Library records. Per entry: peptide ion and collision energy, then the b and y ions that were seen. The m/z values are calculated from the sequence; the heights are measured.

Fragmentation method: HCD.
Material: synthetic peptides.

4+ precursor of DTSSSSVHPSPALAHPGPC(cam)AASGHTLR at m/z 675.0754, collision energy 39
175.1190 <36> <y1>
195.1152 <2> <y5(3+)>
217.0819 <42> <b2>
263.6584 <5> <y4(2+)>
288.2030 <7> <y2>
292.1692 <3> <y5(2+)>
335.6852 <4> <y6(2+)>
389.2507 <14> <y3>
391.1460 <2> <b4>
408.5365 <2> <y12(3+)>
486.7376 <7> <y9(2+)>
526.3096 <6> <y4>
535.2640 <39> <y10(2+)>
563.7747 <25> <y11(2+)>
571.6265 <5> <y17(3+)>
583.3311 <18> <y5>
612.3011 <80> <y12(2+)>
670.3631 <36> <y6>
680.8306 <9> <y13(2+)>
716.3491 <6> <y14(2+)>
741.4002 <35> <y7>
801.3373 <3> <b8>
812.4373 <40> <y8>
856.9361 <19> <y17(2+)>
900.4521 <8> <y18(2+)>
948.9785 <28> <y19(2+)>
972.4680 <17> <y9>
1017.5079 <3> <y20(2+)>
1069.5208 <22> <y10>
1126.5422 <33> <y11>
1223.5950 <100> <y12>
1360.6539 <9> <y13>
1431.6910 <5> <y14>
1544.7750 <2> <y15>

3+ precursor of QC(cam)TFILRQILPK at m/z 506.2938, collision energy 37
147.1128 <28> <y1>
244.1656 <100> <y2>
289.0965 <3> <b2>
357.2496 <6> <y3>
377.7503 <3> <y6(2+)>
390.1442 <1> <b3>
434.2924 <12> <y7(2+)>
460.2446 <3> <b7(2+)>
490.8344 <15> <y8(2+)>
524.2739 <2> <b8(2+)>
564.3686 <10> <y9(2+)>
614.8925 <8> <y10(2+)>
685.8843 <2> <b11(2+)>
694.9078 <1> <y11(2+)>
754.4934 <2> <y6>
867.5775 <6> <y7>
919.4818 <2> <b7>
980.6615 <3> <y8>

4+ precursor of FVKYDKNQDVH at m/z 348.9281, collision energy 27
156.0768 <81> <y1>
188.1232 <1> <b3(2+)>
247.1441 <7> <b2>
249.6190 <1> <y4(2+)>
255.1452 <52> <y2>
306.6404 <2> <y5(2+)>
327.1683 <1> <b5(2+)>
340.1578 <1> <y8(3+)>
370.1721 <15> <y3>
370.6879 <19> <y6(2+)>
382.8561 <34> <y9(3+)>
415.8789 <48> <y10(3+)>
428.2014 <23> <y7(2+)>
448.2372 <1> <b7(2+)>
498.2307 <8> <y4>
509.7331 <100> <y8(2+)>
573.7805 <49> <y9(2+)>
612.2736 <17> <y5>
653.3293 <1> <b5>
740.3686 <7> <y6>
855.3955 <7> <y7>
1018.4589 <3> <y8>

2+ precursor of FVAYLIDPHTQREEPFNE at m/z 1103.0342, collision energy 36
148.0604 <1> <y1>
247.1441 <69> <b2>
262.1034 <7> <y2>
318.1812 <76> <b3>
409.1718 <2> <y3>
481.2445 <13> <b4>
506.2245 <11> <y4>
594.3286 <6> <b5>
635.2672 <2> <y5>
643.7916 <3> <y10(2+)>
692.3180 <5> <y11(2+)>
721.3830 <5> <b12(2+)>
822.4396 <1> <b7>
850.4255 <15> <b14(2+)>
920.4108 <5> <y7>
1048.4694 <5> <y8>
1149.5171 <13> <y9>
1286.5760 <6> <y10>
1383.6288 <100> <y11>
1498.6558 <7> <y12>
1611.7397 <4> <y13>
1699.8439 <2> <b14>
1724.8239 <3> <y14>
1958.9243 <1> <y16>

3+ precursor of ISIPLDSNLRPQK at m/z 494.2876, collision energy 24
147.1128 <1> <y1>
201.1234 <7> <b2>
314.2074 <1> <b3>
372.2242 <1> <y3>
421.7458 <1> <y7(2+)>
479.2592 <1> <y8(2+)>
528.3253 <1> <y4>
535.8013 <3> <y9(2+)>
584.3276 <100> <y10(2+)>
640.8697 <16> <y11(2+)>
684.3857 <17> <y12(2+)>
726.4033 <1> <b7>
755.4523 <1> <y6>
842.4843 <1> <y7>
957.5112 <2> <y8>
1070.5953 <1> <y9>
1167.6481 <1> <y10>

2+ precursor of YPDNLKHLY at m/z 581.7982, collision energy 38
182.0812 <37> <y1>
261.1234 <18> <b2>
295.1652 <38> <y2>
376.1503 <9> <b3>
394.2267 <6> <y6(2+)>
432.2242 <100> <y3>
434.7192 <5> <b7(2+)>
451.7402 <5> <y7(2+)>
490.1932 <10> <b4>
491.2613 <8> <b8(2+)>
500.2665 <66> <y8(2+)>
560.3191 <32> <y4>
603.2773 <11> <b5>
673.4032 <12> <y5>
731.3723 <10> <b6>
787.4461 <20> <y6>
868.4312 <5> <b7>
902.4730 <41> <y7>
981.5153 <3> <b8>
999.5258 <18> <y8>

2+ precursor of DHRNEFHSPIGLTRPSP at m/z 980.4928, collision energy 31
116.0706 <1> <y1>
253.0931 <1> <b2>
300.1554 <1> <y3>
409.1942 <1> <b3>
456.2565 <1> <y4>
652.2798 <2> <b5>
702.3444 <1> <b12(2+)>
727.4097 <1> <y7>
830.9188 <4> <b14(2+)>
854.4499 <1> <y15(2+)>
922.9794 <100> <y16(2+)>
936.4071 <1> <b7>
937.5466 <3> <y9>
1023.4391 <1> <b8>
1024.5786 <2> <y10>
1161.6375 <1> <y11>
1308.7059 <1> <y12>

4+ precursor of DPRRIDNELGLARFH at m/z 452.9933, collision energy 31
156.0768 <50> <y1>
230.1268 <1> <y3(2+)>
265.6453 <19> <y4(2+)>
303.1452 <10> <y2>
319.6903 <94> <b5(2+)>
322.1874 <23> <y5(2+)>
350.6981 <26> <y6(2+)>
377.2037 <21> <b6(2+)>
407.2401 <16> <y7(2+)>
427.2299 <49> <b11(3+)>
434.2252 <16> <b7(2+)>
459.2463 <25> <y3>
471.7614 <3> <y8(2+)>
480.9284 <1> <y12(3+)>
498.7465 <32> <b8(2+)>
502.9427 <5> <b13(3+)>
528.7829 <12> <y9(2+)>
530.2834 <100> <y4>
551.9655 <3> <b14(3+)>
555.2885 <3> <b9(2+)>
583.7993 <19> <b10(2+)>
640.3413 <3> <b11(2+)>
643.3674 <19> <y5>
700.3889 <54> <y6>
813.4730 <6> <y7>

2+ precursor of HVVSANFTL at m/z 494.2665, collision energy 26
132.1019 <18> <y1>
233.1496 <47> <y2>
237.1346 <15> <b2>
304.6612 <7> <b6(2+)>
336.2030 <7> <b3>
378.1954 <12> <b7(2+)>
380.2180 <2> <y3>
423.2350 <4> <b4>
428.7192 <25> <b8(2+)>
494.2609 <15> <y4>
494.2722 <15> <b5>
608.3151 <100> <b6>
755.3835 <77> <b7>
856.4312 <13> <b8>

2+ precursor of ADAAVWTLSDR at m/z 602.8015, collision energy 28
175.1190 <4> <y1>
187.0713 <7> <b2>
258.1085 <31> <b3>
290.1459 <2> <y2>
329.1456 <34> <b4>
377.1779 <8> <y3>
389.1981 <2> <y6(2+)>
428.2140 <15> <b5>
438.7323 <1> <y7(2+)>
490.2620 <10> <y4>
509.7694 <1> <y9(2+)>
591.3097 <30> <y5>
614.2933 <3> <b6>
715.3409 <1> <b7>
777.3890 <100> <y6>
876.4574 <35> <y7>
947.4945 <12> <y8>
1018.5316 <6> <y9>
1133.5586 <1> <y10>

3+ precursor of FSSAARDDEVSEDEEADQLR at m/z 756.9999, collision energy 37
175.1190 <46> <y1>
235.1077 <20> <b2>
288.2030 <15> <y2>
416.2616 <85> <y3>
531.2885 <34> <y4>
602.3256 <73> <y5>
731.3682 <51> <y6>
735.3420 <8> <b7>
850.3690 <51> <b8>
860.4108 <47> <y7>
975.4378 <63> <y8>
979.4116 <100> <b9>
1017.9460 <24> <y18(2+)>
1061.4620 <17> <y19(2+)>
1078.4800 <25> <b10>
1104.4803 <18> <y9>
1165.5120 <9> <b11>
1191.5125 <32> <y10>
1409.5815 <7> <b13>

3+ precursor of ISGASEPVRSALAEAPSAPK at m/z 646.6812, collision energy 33
147.1128 <14> <y1>
201.1234 <8> <b2>
244.1656 <100> <y2>
250.1474 <4> <y5(2+)>
258.1448 <3> <b3>
315.2027 <16> <y3>
402.2347 <2> <y4>
416.2140 <3> <b5>
499.2875 <41> <y5>
528.2776 <3> <b11(2+)>
570.3246 <26> <y6>
599.3329 <3> <y12(2+)>
697.3936 <48> <y14(2+)>
699.3672 <14> <y7>
761.9149 <9> <y15(2+)>
770.4043 <19> <y8>
805.4308 <16> <y16(2+)>
847.9390 <3> <b18(2+)>
869.4601 <14> <y18(2+)>
883.4883 <9> <y9>
896.4654 <4> <b19(2+)>
984.5109 <9> <b10>
1041.5575 <4> <y11>
1055.5480 <11> <b11>

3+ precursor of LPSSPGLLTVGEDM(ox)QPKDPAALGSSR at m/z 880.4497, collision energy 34
175.1190 <17> <y1>
211.1441 <15> <b2>
262.1510 <5> <y2>
298.1761 <9> <b3>
349.1830 <3> <y3>
385.2082 <8> <b4>
406.2045 <14> <y4>
501.2724 <4> <y10(2+)>
519.2885 <8> <y5>
539.2824 <3> <b6>
549.7988 <7> <y11(2+)>
590.3256 <7> <y6>
652.3665 <6> <b7>
661.3628 <3> <y7>
687.3457 <8> <y13(2+)>
744.8592 <4> <y14(2+)>
758.4155 <100> <y8>
765.4505 <3> <b8>
837.8912 <13> <y16(2+)>
873.4424 <16> <y9>
887.4254 <11> <y17(2+)>
937.9493 <17> <y18(2+)>
994.4913 <9> <y19(2+)>
1079.5441 <4> <y21(2+)>
1098.5902 <29> <y11>
1128.0704 <8> <y22(2+)>
1226.6488 <4> <y12>

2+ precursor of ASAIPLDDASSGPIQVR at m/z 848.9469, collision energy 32
159.0764 <2> <b2>
175.1190 <4> <y1>
230.1135 <37> <b3>
274.1874 <4> <y2>
343.1976 <8> <b4>
402.2459 <5> <y3>
422.2378 <1> <y8(2+)>
440.2504 <2> <b5>
515.3300 <1> <y4>
553.3344 <1> <b6>
612.3828 <6> <y5>
629.3253 <1> <y12(2+)>
669.4042 <12> <y6>
677.8517 <42> <y13(2+)>
734.3937 <3> <y14(2+)>
756.4363 <13> <y7>
783.3883 <1> <b8>
843.4683 <19> <y8>
854.4254 <1> <b9>
914.5054 <18> <y9>
941.4575 <1> <b10>
1029.5323 <15> <y10>
1144.5593 <23> <y11>
1257.6433 <9> <y12>
1295.6478 <1> <b14>
1354.6962 <100> <y13>
1467.7802 <1> <y14>
1538.8173 <1> <y15>